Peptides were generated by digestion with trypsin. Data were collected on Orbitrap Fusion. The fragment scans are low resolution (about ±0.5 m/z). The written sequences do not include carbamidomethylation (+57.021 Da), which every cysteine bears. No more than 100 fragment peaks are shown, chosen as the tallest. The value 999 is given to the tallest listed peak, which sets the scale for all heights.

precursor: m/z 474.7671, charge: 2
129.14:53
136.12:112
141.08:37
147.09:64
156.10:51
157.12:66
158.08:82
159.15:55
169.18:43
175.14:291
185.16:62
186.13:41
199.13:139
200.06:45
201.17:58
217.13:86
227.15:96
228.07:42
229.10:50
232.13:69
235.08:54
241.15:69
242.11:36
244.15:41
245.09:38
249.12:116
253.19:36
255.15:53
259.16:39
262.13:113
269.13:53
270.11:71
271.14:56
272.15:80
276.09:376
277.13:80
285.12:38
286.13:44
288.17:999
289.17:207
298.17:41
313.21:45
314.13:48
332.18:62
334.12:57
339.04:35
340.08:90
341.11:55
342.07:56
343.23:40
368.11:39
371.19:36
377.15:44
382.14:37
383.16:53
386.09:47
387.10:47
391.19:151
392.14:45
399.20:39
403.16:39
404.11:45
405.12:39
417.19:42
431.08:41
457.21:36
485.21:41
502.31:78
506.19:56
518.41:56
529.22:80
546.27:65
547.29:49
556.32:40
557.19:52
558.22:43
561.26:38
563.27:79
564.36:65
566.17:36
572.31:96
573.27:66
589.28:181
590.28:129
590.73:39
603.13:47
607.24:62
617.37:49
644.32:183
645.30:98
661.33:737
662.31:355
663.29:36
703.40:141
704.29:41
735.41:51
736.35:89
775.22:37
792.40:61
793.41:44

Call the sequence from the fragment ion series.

The precursor is at m/z 474.7671, its charge is 2+, and its neutral mass is 947.520 Da.

y series (read from the C-terminus; start 19.018, water plus a proton):
y1 175.14: +156.12 = R
y2 288.17: +113.03 = L/I
y3 403.16: +114.99 = D
y? 792.40: +389.24 = an unresolved gap
Mass difference, last y ion to MH+: 156.13 = R

b series read N-terminus first; origin at a proton (1.007):
b2 286.13: +285.12 = tentatively E + R, or V + W, order unknown
b3 399.20: +113.07 = L/I
b4 546.27: +147.07 = F
b5 661.33: +115.06 = D
Subtracting water and the last b ion from MH+: 269.19 = tentatively L/I + R, order unknown

Joining the ladders at b 286.13 and y 792.40: 129.00 = E

The match is the peptide RELFDLR. Its calculated mass is 947.519 Da. The masses do not tell L from I, so that choice is not read from the ladders.

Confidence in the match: almost certain
Identified fragments: y1 +R (175.14), y2 +L (288.17), y3 +D (403.16), y4^2 +F (276.09), y6 +EL (792.40), b2 +RE (286.13), b3 +L (399.20), b4 +F (546.27), b5 +D (661.33), y1-NH3 (158.08), b2-NH3 (269.13), b3-NH3 (382.14), b5-NH3 (644.32), a1 (129.14), b5-NH3 13C (645.30), b5 13C (662.31)